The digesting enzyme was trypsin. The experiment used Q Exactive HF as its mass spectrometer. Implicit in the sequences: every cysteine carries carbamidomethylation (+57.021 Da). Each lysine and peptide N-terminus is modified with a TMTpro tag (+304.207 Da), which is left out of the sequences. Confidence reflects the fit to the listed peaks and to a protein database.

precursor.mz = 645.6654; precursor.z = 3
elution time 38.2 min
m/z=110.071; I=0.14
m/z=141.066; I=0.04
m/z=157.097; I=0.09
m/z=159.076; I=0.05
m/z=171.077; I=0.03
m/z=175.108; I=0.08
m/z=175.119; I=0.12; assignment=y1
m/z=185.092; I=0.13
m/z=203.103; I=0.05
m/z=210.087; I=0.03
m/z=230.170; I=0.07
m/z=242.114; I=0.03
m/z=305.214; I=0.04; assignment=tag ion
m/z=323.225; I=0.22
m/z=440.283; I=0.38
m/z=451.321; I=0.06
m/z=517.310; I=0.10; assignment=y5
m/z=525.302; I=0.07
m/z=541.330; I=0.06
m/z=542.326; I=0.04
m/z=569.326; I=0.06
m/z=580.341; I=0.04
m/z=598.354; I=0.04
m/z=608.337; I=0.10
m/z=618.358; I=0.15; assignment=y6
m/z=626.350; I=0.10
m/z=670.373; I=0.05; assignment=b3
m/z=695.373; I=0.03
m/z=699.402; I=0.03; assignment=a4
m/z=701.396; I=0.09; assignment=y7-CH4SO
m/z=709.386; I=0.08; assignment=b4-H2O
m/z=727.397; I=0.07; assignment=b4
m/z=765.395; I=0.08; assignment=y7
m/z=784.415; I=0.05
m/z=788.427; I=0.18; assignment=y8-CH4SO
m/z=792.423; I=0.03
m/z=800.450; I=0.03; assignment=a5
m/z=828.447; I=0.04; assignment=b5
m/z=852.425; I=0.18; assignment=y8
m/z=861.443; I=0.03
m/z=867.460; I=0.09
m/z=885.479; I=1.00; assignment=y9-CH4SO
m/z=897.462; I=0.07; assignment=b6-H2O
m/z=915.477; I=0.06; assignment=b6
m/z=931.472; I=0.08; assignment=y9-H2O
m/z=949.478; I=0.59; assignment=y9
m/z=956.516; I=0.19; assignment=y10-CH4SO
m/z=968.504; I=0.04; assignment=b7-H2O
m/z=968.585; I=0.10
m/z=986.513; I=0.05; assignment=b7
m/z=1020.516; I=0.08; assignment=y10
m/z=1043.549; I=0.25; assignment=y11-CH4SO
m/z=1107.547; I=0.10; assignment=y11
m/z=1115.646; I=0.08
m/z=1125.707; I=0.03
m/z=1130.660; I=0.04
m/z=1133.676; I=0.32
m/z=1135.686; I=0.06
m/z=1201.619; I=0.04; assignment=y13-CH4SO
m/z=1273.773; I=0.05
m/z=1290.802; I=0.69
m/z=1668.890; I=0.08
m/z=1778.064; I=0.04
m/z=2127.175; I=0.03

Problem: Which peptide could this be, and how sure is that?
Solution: TTYGTSAPSM[Oxidation]TSAALR
Estimated confidence: very likely, 95%
Alternative assignments: TYTGTSAPSM[Oxidation]TSAALR [long shot, 5%]
The order of two neighbouring residues is in doubt.

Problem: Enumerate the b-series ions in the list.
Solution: b3, b4, b5, b6 and b7.

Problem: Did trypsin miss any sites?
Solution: No, none.

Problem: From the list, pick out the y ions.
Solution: y1, y5, y6, y7, y8, y9, y10 and y11.

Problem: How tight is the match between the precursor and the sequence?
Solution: Error in ppm: +0.2 (calculated m/z 645.6653).